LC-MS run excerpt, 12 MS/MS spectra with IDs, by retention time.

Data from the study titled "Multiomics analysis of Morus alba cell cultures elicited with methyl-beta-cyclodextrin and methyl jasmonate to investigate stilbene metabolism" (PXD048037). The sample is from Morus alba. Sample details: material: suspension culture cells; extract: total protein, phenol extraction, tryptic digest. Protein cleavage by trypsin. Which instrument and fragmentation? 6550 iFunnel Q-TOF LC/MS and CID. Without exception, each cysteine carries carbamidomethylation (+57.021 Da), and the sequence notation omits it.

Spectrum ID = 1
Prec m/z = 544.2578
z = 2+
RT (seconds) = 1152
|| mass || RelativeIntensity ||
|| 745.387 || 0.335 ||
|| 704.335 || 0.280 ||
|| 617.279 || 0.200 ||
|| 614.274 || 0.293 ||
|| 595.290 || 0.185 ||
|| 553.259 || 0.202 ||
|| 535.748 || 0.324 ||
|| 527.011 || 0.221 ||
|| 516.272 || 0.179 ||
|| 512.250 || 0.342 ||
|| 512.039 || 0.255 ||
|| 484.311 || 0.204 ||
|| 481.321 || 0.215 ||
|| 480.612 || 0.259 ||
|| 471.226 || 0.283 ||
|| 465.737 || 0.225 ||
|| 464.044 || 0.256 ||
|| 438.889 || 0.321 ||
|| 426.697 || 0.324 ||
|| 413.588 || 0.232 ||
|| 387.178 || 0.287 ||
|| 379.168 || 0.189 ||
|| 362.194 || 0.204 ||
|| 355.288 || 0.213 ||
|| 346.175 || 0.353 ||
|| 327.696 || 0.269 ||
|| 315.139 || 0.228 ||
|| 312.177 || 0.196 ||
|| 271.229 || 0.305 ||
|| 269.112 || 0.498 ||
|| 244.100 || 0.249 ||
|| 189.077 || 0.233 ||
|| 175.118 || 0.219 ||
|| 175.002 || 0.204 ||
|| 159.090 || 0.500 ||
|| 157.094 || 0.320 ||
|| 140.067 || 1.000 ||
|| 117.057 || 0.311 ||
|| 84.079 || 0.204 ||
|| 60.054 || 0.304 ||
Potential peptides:
* AGWGVM(ox)ASHR (high, 90%)
Formula: C46H70N16O13S | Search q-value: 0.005
Fragment matches: y1 at 175.118, y2 at 312.177, y5 at 617.279, b3 at 315.139, y8-H2O++ at 471.226, parent-NH3++ at 535.748, imm. W at 159.090

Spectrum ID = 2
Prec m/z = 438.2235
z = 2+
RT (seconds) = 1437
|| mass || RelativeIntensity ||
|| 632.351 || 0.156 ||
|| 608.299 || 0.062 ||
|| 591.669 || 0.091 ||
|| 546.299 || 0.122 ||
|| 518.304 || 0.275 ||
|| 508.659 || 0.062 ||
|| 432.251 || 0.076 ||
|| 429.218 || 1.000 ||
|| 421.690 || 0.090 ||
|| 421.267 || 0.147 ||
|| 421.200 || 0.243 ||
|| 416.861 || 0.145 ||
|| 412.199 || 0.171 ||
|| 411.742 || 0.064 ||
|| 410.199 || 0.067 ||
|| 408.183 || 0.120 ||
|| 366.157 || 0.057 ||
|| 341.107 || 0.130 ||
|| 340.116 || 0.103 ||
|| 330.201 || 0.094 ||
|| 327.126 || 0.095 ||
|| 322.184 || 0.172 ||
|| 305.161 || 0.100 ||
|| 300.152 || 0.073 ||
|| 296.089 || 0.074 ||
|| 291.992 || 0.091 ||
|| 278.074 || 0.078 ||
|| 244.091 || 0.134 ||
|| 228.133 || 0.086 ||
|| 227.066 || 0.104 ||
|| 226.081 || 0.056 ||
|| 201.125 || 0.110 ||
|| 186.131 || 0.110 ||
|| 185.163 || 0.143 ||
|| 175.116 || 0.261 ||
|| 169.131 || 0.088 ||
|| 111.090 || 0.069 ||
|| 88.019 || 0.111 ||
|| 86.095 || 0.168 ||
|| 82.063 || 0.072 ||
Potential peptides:
* QDNPVFR (high, 95%)
Formula: C38H58N12O12 | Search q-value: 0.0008
Fragment matches: y1 at 175.116, y2 at 322.184, y4 at 518.304, y5 at 632.351, b2 at 244.091, y2-NH3 at 305.161, b2-H2O at 226.081, b2-NH3 at 227.066, b3-NH3 at 341.107, DNP internal at 327.126

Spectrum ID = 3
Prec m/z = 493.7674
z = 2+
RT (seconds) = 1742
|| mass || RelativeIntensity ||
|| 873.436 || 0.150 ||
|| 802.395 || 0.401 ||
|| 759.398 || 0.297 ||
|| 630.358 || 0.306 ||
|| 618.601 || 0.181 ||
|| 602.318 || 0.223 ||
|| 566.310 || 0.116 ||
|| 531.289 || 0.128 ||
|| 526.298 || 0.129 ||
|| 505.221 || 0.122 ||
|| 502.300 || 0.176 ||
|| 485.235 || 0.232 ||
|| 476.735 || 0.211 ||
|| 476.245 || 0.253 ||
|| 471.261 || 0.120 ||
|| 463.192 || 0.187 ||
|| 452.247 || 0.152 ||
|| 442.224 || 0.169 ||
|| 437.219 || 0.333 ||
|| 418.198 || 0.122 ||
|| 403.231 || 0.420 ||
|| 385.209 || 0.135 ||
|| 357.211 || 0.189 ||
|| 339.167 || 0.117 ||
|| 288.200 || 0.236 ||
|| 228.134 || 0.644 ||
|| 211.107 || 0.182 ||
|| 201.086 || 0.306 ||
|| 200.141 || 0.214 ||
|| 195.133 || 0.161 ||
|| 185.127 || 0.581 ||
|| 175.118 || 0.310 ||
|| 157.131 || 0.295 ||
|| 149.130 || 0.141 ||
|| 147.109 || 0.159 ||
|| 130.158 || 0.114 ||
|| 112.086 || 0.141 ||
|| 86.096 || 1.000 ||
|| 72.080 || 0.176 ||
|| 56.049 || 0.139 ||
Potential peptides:
* LNEQVDLR (very high, 99%)
Formula: C41H71N13O15 | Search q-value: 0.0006
Fragment matches: y1 at 175.118, y2 at 288.200, y3 at 403.231, y4 at 502.300, y5 at 630.358, y6 at 759.398, y7 at 873.436, y7++ at 437.219, b2 at 228.134, b4 at 485.235, b2-NH3 at 211.107, b3-H2O at 339.167, a2 at 200.141, imm. V at 72.080, imm. L/I at 86.096, imm. R-NH3 at 112.086

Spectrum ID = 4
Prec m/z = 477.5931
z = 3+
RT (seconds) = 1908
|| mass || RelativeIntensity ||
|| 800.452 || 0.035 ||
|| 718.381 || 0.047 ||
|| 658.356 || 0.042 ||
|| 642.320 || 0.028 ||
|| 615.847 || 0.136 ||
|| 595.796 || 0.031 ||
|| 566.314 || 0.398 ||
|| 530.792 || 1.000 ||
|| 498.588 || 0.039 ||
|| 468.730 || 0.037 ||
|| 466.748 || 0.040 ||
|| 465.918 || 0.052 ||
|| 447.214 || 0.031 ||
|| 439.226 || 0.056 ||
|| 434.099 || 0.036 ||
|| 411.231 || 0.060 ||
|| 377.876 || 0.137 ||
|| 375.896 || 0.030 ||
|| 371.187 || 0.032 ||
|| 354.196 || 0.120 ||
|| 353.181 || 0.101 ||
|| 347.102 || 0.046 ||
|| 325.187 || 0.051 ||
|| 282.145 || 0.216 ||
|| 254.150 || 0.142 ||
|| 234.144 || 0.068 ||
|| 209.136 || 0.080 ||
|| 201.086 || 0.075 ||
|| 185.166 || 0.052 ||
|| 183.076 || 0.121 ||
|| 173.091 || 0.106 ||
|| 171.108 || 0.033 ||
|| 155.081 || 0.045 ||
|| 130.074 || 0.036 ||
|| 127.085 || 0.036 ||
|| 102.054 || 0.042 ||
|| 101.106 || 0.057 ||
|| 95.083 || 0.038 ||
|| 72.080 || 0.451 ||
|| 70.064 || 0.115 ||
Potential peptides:
* EAVAPYERPALSK (high, 90%)
Formula: C64H103N17O20 | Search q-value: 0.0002
Fragment matches: y2 at 234.144, y7 at 800.452, y9++ at 530.792, y10++ at 566.314, y10+++ at 377.876, y11++ at 615.847, b2 at 201.086, b4 at 371.187, b2-H2O at 183.076, b3-H2O at 282.145, b4-H2O at 353.181, a1 at 102.054, a2 at 173.091, imm. P at 70.064, imm. V at 72.080, imm. K at 101.106

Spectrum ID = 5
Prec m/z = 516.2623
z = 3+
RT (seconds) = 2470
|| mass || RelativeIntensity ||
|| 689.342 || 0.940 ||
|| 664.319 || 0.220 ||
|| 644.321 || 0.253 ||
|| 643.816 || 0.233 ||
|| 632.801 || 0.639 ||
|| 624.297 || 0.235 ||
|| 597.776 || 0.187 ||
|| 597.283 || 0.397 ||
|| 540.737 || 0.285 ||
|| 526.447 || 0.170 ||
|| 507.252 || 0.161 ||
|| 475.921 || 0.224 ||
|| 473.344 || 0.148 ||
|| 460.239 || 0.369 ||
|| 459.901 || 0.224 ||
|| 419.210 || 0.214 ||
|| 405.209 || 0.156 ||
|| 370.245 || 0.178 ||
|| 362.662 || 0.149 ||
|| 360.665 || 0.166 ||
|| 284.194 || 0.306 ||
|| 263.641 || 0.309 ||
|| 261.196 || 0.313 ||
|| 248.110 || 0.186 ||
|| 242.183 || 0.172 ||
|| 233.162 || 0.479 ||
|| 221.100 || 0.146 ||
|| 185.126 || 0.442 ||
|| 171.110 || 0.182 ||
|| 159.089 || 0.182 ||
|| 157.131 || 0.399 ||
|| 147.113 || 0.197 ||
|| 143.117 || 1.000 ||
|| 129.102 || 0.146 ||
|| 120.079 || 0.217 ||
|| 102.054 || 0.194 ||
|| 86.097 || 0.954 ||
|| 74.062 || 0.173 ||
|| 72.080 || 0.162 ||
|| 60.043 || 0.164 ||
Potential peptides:
* FLQHITSGEGSGWK (high, 90%)
Formula: C70H103N19O21 | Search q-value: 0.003
Fragment matches: y1 at 147.113, y7++ at 360.665, y12++ at 643.816, b4++ at 263.641, b9++ at 507.252, y1-H2O at 129.102, a2 at 233.162, imm. S at 60.043, imm. L/I at 86.097, imm. E at 102.054, imm. F at 120.079, imm. W at 159.089, y12++ 13C at 644.321

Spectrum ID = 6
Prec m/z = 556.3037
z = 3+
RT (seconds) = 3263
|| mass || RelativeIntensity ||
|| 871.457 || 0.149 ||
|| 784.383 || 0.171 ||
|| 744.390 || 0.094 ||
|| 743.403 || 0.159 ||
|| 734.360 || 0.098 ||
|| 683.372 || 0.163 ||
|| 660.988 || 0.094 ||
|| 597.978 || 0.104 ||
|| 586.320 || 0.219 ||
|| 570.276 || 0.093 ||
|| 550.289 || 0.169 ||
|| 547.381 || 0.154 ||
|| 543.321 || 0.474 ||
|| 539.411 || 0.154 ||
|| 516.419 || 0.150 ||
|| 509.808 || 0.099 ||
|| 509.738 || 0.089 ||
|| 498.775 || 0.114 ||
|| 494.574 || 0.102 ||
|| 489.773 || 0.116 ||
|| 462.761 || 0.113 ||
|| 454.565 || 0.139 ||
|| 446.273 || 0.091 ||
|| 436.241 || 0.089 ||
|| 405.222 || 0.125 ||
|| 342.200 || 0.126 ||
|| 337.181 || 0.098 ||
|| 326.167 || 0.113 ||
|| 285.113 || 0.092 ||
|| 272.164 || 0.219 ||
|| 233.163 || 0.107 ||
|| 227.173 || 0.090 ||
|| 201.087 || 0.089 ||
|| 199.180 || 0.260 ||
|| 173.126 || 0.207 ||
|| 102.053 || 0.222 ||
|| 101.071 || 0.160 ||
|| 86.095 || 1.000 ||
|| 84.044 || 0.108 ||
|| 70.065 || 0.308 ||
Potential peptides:
* LIGSTNPLQAEPGTIR (high, 90%)
Formula: C72H123N21O24 | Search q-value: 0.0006
Fragment matches: y4 at 446.273, y5 at 543.321, y5++ at 272.164, y7 at 743.403, y8 at 871.457, y8++ at 436.241, b2 at 227.173, b6 at 586.320, b7 at 683.372, a2 at 199.180, AE internal at 201.087, imm. P at 70.065, imm. E-H2O at 84.044, imm. L/I at 86.095, imm. Q at 101.071

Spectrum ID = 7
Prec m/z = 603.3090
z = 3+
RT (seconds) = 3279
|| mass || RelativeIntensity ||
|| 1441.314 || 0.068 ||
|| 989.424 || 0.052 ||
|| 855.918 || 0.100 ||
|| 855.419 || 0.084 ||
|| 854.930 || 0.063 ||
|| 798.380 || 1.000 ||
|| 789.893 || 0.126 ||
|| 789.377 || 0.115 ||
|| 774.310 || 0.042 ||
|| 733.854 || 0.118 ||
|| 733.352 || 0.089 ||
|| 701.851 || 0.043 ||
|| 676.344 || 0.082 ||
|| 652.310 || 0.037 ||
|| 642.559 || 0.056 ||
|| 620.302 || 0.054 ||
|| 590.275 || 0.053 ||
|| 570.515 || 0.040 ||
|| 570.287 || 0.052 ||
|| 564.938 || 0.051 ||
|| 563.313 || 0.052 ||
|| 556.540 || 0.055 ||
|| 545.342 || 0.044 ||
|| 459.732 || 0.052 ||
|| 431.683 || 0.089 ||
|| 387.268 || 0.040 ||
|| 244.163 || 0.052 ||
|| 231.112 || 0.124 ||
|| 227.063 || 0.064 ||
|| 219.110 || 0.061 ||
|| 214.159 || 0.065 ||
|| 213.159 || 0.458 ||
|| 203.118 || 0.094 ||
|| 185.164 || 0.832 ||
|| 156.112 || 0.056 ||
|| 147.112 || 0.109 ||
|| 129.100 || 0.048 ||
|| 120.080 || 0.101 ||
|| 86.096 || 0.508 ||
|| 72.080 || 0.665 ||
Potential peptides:
* VIEDLDSDRDGFISVK (high, 90%)
Formula: C78H126N20O29 | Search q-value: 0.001
Fragment matches: y1 at 147.112, y12++ at 676.344, y13++ at 733.854, y14++ at 798.380, y15++ at 854.930, b2 at 213.159, y14-H2O++ at 789.377, a2 at 185.164, imm. V at 72.080, imm. L/I at 86.096, imm. F at 120.080

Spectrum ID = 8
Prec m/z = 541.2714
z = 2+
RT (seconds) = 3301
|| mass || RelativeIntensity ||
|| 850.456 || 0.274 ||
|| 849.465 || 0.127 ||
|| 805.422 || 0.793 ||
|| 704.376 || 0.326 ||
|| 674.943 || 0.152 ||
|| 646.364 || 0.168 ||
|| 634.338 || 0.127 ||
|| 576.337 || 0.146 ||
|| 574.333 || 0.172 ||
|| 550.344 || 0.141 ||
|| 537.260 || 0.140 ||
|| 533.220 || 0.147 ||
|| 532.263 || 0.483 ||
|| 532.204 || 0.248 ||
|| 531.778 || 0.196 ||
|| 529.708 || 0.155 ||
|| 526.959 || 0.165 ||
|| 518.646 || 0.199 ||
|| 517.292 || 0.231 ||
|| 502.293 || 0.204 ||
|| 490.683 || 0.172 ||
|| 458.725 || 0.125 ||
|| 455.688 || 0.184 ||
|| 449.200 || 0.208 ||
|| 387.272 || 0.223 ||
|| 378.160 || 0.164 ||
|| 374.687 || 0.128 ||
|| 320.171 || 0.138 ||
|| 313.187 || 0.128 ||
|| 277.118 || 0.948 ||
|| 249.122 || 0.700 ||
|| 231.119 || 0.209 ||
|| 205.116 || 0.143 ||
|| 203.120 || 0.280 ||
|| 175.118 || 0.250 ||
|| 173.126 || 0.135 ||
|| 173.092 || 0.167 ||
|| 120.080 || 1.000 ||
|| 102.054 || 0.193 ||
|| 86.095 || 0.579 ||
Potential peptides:
* FETAMDVLR (very high, 99%)
Formula: C47H76N12O15S | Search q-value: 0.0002
Fragment matches: y1 at 175.118, y3 at 387.272, y4 at 502.293, y6 at 704.376, y7 at 805.422, b2 at 277.118, b3 at 378.160, b4 at 449.200, y8-H2O++ at 458.725, a2 at 249.122, parent-H2O++ at 532.263, TA internal at 173.092, imm. L/I at 86.095, imm. E at 102.054, imm. F at 120.080

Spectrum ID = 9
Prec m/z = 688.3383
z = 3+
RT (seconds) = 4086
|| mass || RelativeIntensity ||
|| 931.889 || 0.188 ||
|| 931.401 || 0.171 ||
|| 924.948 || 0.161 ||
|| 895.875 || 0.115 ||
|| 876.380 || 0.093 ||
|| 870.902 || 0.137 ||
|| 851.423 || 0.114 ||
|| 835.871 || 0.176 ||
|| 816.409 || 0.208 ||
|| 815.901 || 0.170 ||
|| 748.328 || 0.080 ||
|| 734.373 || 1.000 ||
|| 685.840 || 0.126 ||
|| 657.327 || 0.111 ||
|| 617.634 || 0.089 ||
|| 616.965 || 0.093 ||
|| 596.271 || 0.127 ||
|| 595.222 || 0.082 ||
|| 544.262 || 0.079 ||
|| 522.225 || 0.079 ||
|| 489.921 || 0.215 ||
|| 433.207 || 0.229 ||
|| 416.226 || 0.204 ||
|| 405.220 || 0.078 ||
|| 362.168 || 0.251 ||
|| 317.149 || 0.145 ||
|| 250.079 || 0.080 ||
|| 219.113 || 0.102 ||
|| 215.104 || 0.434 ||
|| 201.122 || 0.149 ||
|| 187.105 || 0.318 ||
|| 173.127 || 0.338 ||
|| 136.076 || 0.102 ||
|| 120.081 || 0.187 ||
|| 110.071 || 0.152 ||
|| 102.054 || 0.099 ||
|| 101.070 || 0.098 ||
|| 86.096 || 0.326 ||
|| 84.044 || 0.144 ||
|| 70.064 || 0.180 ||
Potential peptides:
* DVFAYPGGASMEIHQALTR (high, 90%)
Formula: C91H139N25O28S | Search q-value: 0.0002
Fragment matches: y12++ at 657.327, y13++ at 685.840, y14++ at 734.373, y15++ at 815.901, y16++ at 851.423, y17++ at 924.948, b2 at 215.104, b3 at 362.168, b4 at 433.207, b5 at 596.271, a2 at 187.105, FA internal at 219.113, imm. P at 70.064, imm. E-H2O at 84.044, imm. L/I at 86.096, imm. Q at 101.070, imm. E at 102.054, imm. H at 110.071, imm. F at 120.081, imm. Y at 136.076, y15++ 13C at 816.409

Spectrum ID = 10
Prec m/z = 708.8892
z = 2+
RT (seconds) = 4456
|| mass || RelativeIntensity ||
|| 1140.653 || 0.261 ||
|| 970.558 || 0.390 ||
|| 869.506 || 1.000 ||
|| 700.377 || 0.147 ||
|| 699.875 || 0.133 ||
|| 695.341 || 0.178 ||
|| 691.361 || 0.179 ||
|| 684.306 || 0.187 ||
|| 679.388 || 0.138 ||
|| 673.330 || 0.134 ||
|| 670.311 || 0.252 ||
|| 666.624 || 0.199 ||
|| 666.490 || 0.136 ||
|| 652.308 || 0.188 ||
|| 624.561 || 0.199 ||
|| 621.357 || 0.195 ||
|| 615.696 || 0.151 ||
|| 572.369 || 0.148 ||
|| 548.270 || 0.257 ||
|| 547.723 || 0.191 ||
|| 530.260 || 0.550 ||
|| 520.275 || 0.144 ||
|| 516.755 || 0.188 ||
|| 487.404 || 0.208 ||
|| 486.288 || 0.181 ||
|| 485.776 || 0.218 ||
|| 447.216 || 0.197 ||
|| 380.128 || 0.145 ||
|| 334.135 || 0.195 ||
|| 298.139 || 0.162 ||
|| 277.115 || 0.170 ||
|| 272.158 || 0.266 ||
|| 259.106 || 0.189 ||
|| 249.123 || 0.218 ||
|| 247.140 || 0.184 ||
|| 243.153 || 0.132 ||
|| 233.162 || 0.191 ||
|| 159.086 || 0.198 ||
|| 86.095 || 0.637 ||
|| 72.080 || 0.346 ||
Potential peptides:
* EFGITPEAVIAAAK (high, 90%)
Formula: C65H105N15O20 | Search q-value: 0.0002
Fragment matches: y6 at 572.369, y9 at 869.506, y10 at 970.558, y10++ at 485.776, y12 at 1140.653, b2 at 277.115, b3 at 334.135, b4 at 447.216, b5 at 548.270, y3-NH3 at 272.158, b2-H2O at 259.106, b5-H2O at 530.260, a2 at 249.123, a5 at 520.275, parent-H2O++ at 699.875, parent-NH3++ at 700.377, PEA internal at 298.139, imm. V at 72.080, imm. L/I at 86.095

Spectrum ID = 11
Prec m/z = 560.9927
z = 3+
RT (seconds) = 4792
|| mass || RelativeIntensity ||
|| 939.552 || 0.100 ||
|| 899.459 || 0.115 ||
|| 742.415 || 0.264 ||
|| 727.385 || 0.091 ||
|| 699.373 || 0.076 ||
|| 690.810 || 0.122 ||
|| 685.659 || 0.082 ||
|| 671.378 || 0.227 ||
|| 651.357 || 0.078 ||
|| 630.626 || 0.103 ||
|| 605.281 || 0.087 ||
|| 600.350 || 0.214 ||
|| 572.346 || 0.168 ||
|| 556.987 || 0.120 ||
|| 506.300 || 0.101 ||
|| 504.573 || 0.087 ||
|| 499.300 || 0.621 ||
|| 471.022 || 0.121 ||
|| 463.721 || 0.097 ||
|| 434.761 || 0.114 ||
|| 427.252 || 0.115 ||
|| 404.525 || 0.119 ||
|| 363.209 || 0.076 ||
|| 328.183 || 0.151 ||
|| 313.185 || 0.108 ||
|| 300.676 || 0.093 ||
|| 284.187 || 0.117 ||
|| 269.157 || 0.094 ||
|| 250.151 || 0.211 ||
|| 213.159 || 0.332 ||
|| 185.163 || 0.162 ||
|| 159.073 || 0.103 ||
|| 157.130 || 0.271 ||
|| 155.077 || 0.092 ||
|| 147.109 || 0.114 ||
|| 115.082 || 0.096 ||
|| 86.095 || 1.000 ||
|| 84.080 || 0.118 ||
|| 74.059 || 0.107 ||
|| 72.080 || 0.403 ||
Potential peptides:
* VLVDIVSAAAAATPGLGR (high, 90%)
Formula: C74H129N21O23 | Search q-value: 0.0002
Fragment matches: y5 at 499.300, y5++ at 250.151, y6 at 600.350, y6++ at 300.676, y7 at 671.378, y8 at 742.415, b2 at 213.159, b4 at 427.252, b10 at 939.552, a2 at 185.163, LVD internal at 328.183, imm. V at 72.080, imm. T at 74.059, imm. L/I at 86.095

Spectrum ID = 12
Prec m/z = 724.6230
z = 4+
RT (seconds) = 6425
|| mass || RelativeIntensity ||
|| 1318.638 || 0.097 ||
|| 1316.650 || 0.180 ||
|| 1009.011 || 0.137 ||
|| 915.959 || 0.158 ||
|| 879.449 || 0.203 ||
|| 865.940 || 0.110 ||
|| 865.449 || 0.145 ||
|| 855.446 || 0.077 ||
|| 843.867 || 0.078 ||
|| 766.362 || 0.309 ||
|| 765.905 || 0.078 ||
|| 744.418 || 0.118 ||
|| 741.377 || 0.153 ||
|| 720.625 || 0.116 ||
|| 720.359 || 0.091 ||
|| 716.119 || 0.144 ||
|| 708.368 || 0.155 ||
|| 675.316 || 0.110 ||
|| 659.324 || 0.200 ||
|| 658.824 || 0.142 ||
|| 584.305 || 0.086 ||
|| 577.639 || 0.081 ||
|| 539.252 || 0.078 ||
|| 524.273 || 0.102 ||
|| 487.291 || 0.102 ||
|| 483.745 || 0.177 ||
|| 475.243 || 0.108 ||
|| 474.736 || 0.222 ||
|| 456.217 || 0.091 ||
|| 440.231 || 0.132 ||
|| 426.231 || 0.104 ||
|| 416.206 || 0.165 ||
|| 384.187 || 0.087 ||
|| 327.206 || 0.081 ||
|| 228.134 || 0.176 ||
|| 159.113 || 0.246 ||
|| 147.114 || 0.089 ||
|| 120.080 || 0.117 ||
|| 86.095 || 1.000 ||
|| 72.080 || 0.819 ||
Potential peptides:
* WGHGATGVISVTSNLVPGLMHELMFGGK (high, 90%)
Formula: C130H203N35O36S2 | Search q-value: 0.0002
Fragment matches: y1 at 147.114, y12 at 1316.650, y12++ at 658.824, y13++ at 708.368, y16++ at 865.449, y17++ at 915.959, y19++ at 1009.011, b8 at 766.362, b9 at 879.449, b9++ at 440.231, b10++ at 483.745, b10-H2O++ at 474.736, b11-H2O++ at 524.273, parent-NH3++++ at 720.359, NL internal at 228.134, NLV internal at 327.206, imm. V at 72.080, imm. L/I at 86.095, imm. F at 120.080, y12++ 13C at 659.324